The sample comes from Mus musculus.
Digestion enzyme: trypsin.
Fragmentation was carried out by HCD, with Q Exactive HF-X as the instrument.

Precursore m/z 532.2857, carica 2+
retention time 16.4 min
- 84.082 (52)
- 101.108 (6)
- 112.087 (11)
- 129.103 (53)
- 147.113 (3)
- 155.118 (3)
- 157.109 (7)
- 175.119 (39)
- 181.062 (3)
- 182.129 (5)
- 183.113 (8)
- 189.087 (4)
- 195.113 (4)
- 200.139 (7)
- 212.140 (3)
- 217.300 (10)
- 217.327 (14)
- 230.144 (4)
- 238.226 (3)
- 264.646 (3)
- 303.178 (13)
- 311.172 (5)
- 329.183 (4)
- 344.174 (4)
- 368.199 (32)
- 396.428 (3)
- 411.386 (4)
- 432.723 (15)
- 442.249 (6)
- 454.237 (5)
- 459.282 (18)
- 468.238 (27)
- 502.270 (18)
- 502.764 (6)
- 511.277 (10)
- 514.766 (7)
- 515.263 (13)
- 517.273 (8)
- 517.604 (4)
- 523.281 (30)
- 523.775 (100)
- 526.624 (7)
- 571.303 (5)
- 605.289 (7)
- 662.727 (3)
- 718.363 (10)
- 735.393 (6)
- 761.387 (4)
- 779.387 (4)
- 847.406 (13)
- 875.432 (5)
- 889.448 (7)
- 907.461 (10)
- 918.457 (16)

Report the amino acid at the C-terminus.
The residue is arginine (R).

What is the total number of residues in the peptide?
8 residues in total.

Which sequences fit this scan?
KAEFERQR (high)

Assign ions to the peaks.
imm K-NH3 (84.082); a1 (101.108); imm R-NH3 (112.087); y1-H2O (157.109); y1 (175.119); b2-H2O (182.129); b2-NH3 (183.113); b2 (200.139); y2 (303.178); b3-H2O (311.172); b3 (329.183); y5^2 (368.199); y6^2 (432.723); y3-NH3 (442.249); y3 (459.282); y7^2 (468.238); p-H2O^2 (523.281); p-NH3^2 (523.775); y4-NH3 (571.303); b5 (605.289); y5-NH3 (718.363); y5 (735.393); b6 (761.387); y6-NH3 (847.406); b7 (889.448); y7-NH3 (918.457)

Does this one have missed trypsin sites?
2, C-terminal to K1 and R6.

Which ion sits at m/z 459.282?
m/z 459.282 corresponds to y3, i.e. the last 3 residues (RQR), charge 1+.

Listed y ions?
y1, y2, y3, y5, y6 and y7.